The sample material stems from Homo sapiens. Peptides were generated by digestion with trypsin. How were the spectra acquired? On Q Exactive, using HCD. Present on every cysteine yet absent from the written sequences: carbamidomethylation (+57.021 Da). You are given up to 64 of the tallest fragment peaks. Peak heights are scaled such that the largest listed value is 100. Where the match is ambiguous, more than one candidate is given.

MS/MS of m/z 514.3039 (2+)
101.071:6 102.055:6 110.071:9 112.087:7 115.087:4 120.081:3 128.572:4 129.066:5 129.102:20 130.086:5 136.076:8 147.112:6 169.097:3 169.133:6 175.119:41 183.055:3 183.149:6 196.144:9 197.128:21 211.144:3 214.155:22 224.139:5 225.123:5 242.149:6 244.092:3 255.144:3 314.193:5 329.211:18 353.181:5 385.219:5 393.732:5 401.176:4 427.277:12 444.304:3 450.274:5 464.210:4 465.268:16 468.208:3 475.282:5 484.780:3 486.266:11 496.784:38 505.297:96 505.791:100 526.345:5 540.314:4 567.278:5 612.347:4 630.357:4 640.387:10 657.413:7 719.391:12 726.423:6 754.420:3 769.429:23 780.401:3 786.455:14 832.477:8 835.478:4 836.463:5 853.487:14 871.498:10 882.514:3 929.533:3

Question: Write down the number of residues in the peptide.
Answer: The peptide has 8 residues.

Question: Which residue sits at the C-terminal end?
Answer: Arginine, symbol R.

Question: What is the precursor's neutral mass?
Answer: The expression (m/z − 1.00728) × 2 evaluates to 1026.593 Da.

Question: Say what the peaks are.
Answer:
175.119 → y_1
444.304 → y_3
657.413 → y_5
329.211 → y_5++
786.455 → y_6
393.732 → y_6++
450.274 → y_7++
242.149 → b_2
853.487 → b_7
314.193 → y_2-NH3
427.277 → y_3-NH3
526.345 → y_4-NH3
640.387 → y_5-NH3
769.429 → y_6-NH3
385.219 → y_6-NH3++
882.514 → y_7-NH3
224.139 → b_2-H2O
225.123 → b_2-NH3
353.181 → b_3-H2O
468.208 → b_4-NH3
567.278 → b_5-NH3
835.478 → b_7-H2O
836.463 → b_7-NH3
101.071 → a_1
214.155 → a_2
505.297 → precursor-H2O++
505.791 → precursor-NH3++
244.092 → internal EN
102.055 → Imm-E
112.087 → Imm-R-NH3

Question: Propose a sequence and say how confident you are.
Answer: {"QIENVLRR": "secure, 99%"}

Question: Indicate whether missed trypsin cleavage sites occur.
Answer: Missed sites: 1, after R7.

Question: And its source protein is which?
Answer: Eukaryotic translation initiation factor 2 subunit 2 (EIF2S2, P20042), residues 266 to 273.

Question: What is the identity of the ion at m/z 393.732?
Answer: m/z 393.732 is y_6++: the last 6 residues (ENVLRR), charge 2+.